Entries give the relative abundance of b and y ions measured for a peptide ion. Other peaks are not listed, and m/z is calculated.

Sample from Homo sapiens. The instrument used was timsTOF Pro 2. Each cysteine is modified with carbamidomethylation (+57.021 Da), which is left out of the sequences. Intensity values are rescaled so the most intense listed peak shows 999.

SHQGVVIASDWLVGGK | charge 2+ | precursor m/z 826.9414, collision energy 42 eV
"608.315","999" b6
"659.388","793" y6
"410.178","754" b4
"721.399","705" b7
"509.247","656" b5
"1300.726","617" y13
"774.414","539" y7
"1428.785","529" y14
"353.157","519" b3
"1392.727","519" b13
"1144.636","470" y11
"792.436","441" b8
"861.446","441" y8
"1243.704","362" y12
"473.308","313" y5
"932.484","274" y9

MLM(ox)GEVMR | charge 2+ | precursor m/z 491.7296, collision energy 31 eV
"591.292","999" y5
"738.327","619" y6
"306.159","491" y2
"392.167","458" b3
"405.228","413" y3
"534.270","413" y4
"677.300","307" b6
"851.411","140" y7

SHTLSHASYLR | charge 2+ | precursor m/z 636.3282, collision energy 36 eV
"609.336","999" y5
"439.230","885" b4
"946.510","885" y8
"1047.558","850" y9
"538.298","789" y4
"225.098","719" b2
"326.146","701" b3
"746.394","605" y6
"526.262","543" b5
"663.321","456" b6
"833.426","430" y7
"734.358","88" b7

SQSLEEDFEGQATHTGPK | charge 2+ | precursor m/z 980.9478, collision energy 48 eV
"896.458","999" y9
"539.294","937" y5
"711.378","902" y7
"301.187","792" y3
"789.326","737" b7
"1025.501","717" y10
"674.299","661" b6
"244.166","655" y2
"303.130","593" b3
"402.235","593" y4
"640.341","586" y6
"416.214","531" b4
"1122.459","482" b10
"1545.682","475" y14
"936.395","462" b8
"1287.596","462" y12
"1172.569","434" y11
"1658.766","427" y15
"216.098","413" b2
"545.257","331" b5
"839.437","303" y8
"1416.639","227" y13
"1660.708","193" b15
"1422.602","165" b13
"1065.437","69" b9
"1250.517","62" b11
"1559.661","62" b14

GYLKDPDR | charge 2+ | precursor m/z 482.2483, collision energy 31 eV
"387.199","999" y3
"630.321","639" y5
"577.298","430" b5
"502.226","386" y4
"743.405","377" y6
"334.176","259" b3
"290.146","245" y2

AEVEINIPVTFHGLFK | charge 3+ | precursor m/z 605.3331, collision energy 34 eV
"1045.583","999" y9
"523.295","709" y9++
"656.325","609" b6
"429.198","491" b4
"849.462","449" y7
"601.346","431" y5
"636.859","390" y11++
"704.367","360" b13++
"948.530","355" y8
"300.155","349" b3
"1514.837","207" y13
"1158.667","189" y10
"464.287","83" y4
"748.414","53" y6

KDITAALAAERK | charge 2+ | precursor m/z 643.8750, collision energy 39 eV
"930.537","999" y9
"758.452","853" y7
"687.415","648" y6
"503.294","547" y4
"829.489","543" y8
"600.335","429" b6
"458.261","370" b4
"1140.637","324" b11
"357.213","310" b3
"713.419","283" b7
"1158.648","278" y11
"244.129","265" b2
"432.257","237" y3
"529.298","201" b5
"574.331","173" y5
"784.456","160" b8
"984.536","41" b10
"1043.621","41" y10

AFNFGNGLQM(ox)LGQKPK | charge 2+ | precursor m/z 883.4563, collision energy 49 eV
"244.166","999" y2
"219.113","964" b2
"372.261","813" y3
"821.394","672" b8
"945.519","672" y8
"1433.757","504" y13
"480.224","495" b4
"817.460","460" y7
"651.289","442" b6
"1229.667","433" y11
"500.319","407" y4
"1115.624","407" y10
"557.341","389" y5
"1058.603","389" y9
"1286.688","389" y12
"333.156","345" b3
"1394.652","80" b13

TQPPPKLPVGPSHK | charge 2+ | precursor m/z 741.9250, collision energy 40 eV
"230.114","999" b2
"525.278","858" y5
"721.399","771" y7
"624.346","708" y6
"1199.678","645" b12
"958.572","637" b9
"1253.736","566" y12
"424.219","543" b4
"327.166","496" b3
"468.257","496" y4
"371.204","456" y3
"1059.631","401" y10
"1156.684","393" y11
"762.451","330" b7
"834.483","291" y8